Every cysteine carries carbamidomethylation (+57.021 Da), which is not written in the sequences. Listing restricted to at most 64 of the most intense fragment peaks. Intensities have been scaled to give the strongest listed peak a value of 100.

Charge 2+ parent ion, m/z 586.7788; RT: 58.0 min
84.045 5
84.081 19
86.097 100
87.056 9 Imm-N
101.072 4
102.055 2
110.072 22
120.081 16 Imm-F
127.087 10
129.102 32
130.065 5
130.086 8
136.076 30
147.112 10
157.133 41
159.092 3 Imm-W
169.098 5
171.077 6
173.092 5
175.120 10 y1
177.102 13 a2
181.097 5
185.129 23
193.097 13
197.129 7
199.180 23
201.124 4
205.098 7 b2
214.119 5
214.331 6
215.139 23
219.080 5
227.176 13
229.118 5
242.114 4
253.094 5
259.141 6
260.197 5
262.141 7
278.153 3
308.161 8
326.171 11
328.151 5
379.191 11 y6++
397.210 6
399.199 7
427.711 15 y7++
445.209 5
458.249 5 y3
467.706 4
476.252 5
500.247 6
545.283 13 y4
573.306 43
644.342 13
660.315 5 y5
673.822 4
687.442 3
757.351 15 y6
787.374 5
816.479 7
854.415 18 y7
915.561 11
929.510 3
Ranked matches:
- GFNPPDSPWR: 0.99
Modifications: none
Elemental formula: C54H73N15O15
Error: +1.7 ppm
Measured neutral mass: 1171.543 Da
Probable co-eluting peptide: EITALAPPTMK (2+), giving 147.112 = y1 | 278.153 = y2 | 476.252 = y4 | 573.306 = y5 | 644.342 = y6 | 929.510 = y9

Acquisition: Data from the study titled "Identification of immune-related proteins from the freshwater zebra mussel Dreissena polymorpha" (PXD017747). Derived from Dreissena polymorpha. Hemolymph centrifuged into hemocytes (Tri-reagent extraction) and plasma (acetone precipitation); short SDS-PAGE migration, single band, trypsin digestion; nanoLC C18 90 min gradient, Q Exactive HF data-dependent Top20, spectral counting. Protease: trypsin. Run on Q Exactive HF.